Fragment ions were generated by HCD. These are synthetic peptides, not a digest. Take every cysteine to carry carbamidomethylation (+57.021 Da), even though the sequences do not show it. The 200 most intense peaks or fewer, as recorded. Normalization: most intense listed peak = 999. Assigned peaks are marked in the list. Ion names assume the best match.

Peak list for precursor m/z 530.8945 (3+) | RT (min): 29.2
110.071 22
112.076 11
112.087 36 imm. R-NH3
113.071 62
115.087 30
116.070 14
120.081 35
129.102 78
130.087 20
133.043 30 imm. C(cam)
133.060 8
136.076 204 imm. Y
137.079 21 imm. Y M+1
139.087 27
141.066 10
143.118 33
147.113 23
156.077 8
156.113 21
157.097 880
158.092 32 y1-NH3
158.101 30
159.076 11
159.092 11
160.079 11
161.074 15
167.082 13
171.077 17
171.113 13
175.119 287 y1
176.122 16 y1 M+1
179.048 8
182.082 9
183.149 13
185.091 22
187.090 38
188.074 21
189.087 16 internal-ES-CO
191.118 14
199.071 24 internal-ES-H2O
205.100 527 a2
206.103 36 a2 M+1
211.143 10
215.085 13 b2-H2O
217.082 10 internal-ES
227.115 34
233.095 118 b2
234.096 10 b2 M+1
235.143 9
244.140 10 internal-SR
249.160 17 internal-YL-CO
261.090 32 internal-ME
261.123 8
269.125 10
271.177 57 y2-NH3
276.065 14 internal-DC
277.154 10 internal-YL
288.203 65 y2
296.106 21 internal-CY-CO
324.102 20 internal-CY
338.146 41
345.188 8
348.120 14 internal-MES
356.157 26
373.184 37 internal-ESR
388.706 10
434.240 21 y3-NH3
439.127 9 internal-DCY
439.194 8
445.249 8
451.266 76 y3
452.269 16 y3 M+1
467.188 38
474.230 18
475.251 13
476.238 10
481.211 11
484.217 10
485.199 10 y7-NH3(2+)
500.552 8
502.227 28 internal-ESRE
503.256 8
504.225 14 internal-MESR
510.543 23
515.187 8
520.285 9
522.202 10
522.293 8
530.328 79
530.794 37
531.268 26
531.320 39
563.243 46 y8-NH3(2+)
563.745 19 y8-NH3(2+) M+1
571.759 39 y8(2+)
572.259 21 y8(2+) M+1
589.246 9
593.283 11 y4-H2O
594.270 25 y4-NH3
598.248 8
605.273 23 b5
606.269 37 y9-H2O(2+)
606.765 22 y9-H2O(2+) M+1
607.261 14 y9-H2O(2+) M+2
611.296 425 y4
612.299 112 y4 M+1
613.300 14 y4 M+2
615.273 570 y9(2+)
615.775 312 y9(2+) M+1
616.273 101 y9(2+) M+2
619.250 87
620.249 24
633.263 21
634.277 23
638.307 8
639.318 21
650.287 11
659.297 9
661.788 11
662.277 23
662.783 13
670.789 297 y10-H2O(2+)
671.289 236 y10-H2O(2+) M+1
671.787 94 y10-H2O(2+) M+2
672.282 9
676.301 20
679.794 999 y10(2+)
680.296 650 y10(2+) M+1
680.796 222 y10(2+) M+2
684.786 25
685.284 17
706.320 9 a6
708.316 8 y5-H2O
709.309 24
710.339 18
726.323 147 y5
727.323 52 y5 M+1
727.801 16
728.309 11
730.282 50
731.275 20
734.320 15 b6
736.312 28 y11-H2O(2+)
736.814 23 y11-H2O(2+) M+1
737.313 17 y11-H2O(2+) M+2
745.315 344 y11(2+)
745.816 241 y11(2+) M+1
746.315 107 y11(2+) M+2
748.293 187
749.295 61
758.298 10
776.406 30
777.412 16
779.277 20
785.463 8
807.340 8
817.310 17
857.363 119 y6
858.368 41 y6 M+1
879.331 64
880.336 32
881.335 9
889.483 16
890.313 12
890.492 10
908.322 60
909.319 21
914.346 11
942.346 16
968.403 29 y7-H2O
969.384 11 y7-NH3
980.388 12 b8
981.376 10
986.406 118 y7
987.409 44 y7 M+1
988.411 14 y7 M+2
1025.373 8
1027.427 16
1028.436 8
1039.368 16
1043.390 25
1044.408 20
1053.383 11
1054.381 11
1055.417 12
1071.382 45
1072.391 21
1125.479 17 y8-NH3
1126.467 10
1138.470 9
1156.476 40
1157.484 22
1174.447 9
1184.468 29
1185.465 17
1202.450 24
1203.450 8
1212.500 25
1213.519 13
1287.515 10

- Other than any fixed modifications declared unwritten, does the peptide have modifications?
  No modification to report.

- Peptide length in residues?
  12 residues.

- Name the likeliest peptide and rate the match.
  TMESREMDCYLR [99%]

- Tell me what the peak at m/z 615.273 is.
  m/z 615.273 corresponds to y9(2+), i.e. the last 9 residues (SREMDCYLR), charge 2+.

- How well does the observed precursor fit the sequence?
  Calculated m/z: 530.8952; error: -1.2 ppm.

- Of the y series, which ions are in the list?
  y1, y2, y3, y4, y5, y6, y7, y8, y9, y10 and y11.